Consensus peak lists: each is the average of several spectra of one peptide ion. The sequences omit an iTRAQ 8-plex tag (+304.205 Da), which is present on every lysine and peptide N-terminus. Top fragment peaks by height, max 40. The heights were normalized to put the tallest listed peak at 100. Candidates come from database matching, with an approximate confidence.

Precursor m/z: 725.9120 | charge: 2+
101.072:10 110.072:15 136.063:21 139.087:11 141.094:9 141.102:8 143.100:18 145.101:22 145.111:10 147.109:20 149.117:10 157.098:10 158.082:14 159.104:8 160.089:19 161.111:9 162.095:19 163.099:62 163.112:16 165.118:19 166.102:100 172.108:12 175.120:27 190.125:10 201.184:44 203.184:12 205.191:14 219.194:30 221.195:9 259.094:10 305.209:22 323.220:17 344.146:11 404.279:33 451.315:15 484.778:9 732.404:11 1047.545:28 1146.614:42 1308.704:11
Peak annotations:
404.279: b_1
1047.545: y_10
175.120: y_1
305.209: cleaved tag
732.404: y_7
101.072: imm(Q)
Call: VSVETTQGLGR 0.90
Mods: only the fixed ones | Theoretical neutral mass: 1449.8094 Da | Source protein: Trigger factor (tig, P0A850) | Position in protein: 3-13 | Order not fixed by the main ion series: S2-E4, T5-G10

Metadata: Origin (species): Escherichia coli. The spectra were recorded with HCD fragmentation.